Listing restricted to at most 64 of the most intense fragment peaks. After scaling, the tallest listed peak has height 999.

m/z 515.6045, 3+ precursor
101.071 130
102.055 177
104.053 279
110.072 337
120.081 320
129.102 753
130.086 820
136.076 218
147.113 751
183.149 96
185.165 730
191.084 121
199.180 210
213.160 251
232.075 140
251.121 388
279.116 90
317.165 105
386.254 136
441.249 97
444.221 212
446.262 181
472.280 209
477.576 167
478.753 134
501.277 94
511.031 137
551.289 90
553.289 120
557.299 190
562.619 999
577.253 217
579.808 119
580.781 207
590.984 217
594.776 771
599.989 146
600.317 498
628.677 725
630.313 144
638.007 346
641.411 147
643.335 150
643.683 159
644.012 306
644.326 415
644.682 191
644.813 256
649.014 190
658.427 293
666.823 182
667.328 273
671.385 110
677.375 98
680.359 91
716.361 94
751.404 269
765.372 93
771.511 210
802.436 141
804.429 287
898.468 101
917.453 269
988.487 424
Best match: LVCAGLADMARPAEK
Match probability: 99%
Alternative assignments: -
Modified residues: none; Chemical formula: C65H113N19O20S2; Calculated monoisotopic mass: 1543.7851 Da; Error: +4.3 ppm; Explained intensity: 35%; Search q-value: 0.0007; Organism: Mus musculus; Peptide ends: one end was not made by the enzyme
Fragment ions: 102.055 -> imm. E | 104.053 -> imm. M | 129.102 -> y1-H2O | 130.086 -> y1-NH3 | 147.113 -> y1 | 185.165 -> a2 | 213.160 -> b2 | 232.075 -> int(CAG) | 444.221 -> b5 | 551.289 -> b11++ | 579.808 -> y11++ | 666.823 -> y13++ | 667.328 -> y13++ 13C | 671.385 -> y6 | 716.361 -> y14++ | 802.436 -> y7 | 917.453 -> y8 | 988.487 -> y9

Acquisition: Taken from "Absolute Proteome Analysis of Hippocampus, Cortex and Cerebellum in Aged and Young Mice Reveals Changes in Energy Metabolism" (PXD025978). The biological material was derived from Mus musculus. Sample details: strain: C57BL/10J; extract: SDS lysate, MED FASP LysC and trypsin digest. Digestion of the proteins employed trypsin. Instrument used: Q Exactive HF. Fragmentation used: HCD.